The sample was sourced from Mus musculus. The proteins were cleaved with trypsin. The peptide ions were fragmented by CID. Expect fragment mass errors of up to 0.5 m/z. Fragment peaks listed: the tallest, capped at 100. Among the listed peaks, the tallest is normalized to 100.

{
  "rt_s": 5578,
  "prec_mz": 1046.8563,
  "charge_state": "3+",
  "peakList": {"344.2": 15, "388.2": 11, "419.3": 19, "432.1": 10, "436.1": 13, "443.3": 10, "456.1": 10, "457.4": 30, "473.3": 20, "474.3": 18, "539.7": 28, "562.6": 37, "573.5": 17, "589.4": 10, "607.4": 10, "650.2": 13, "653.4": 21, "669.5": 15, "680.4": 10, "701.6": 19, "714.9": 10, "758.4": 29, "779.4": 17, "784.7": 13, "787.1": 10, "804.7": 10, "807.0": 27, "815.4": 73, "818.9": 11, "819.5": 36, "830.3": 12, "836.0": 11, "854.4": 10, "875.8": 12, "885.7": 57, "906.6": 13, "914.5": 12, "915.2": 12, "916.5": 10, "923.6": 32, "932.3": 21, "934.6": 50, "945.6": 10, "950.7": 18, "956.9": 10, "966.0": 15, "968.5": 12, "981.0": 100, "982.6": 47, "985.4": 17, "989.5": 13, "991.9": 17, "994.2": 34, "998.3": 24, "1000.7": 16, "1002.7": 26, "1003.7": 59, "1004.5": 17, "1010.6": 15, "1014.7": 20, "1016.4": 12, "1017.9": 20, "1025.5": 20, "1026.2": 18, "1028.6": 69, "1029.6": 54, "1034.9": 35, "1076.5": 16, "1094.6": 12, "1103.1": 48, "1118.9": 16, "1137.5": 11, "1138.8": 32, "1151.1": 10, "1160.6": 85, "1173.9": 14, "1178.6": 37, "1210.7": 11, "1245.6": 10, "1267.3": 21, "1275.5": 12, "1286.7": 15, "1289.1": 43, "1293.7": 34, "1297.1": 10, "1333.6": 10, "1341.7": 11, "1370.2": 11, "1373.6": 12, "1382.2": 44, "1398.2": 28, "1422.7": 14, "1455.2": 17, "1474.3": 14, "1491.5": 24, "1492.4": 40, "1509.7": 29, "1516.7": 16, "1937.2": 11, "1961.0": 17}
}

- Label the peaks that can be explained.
  - 562.6: y3 +GEK(tmt)
- 819.5: y5 +QE
- 934.6: y6 +D
- 1178.6: y8 +ED
- 1293.7: y9 +D
- 1422.7: y10 +E
- 1509.7: y11 +S
- 950.7: y15 2+
- 1341.7: y21 2+
- 1398.2: y22 2+ +L
- 344.2: b1 +(tmt)-N
- 457.4: b2 +L
- 885.7: b4 +AK(tmt)
- 982.6: b5 +P
- 1138.8: b7 +GV
- 758.4: b11 2+
- 815.4: b12 2+ +D
- 923.6: b14 2+ +SE
- 1961.0: b15 +D
- 981.0: b15 2+
- 1103.1: b17 2+ +ED
- 1160.6: b18 2+ +D
- 1289.1: b20 2+ +QE
- 1382.2: b22 2+ +GE
- 916.5: y6-H2O

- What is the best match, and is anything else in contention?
  (tmt)-NLAK(tmt)PGVTSTSDSEDEDDQEGEK(tmt) (prob. 99%)

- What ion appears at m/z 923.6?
  The identity of the m/z 923.6 peak is b14 2+: the first 14 residues (NLAKPGVTSTSDSE), charge 2+.

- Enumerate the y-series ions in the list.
  y3, y5, y6, y8, y9, y10, y11, y15, y21 and y22.

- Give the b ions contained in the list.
  b1, b2, b4, b5, b7, b11, b12, b14, b15, b17, b18, b20 and b22.

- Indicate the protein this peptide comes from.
  PC4 and SFRS1-interacting protein (Psip1, Q99JF8), residues 262 to 284.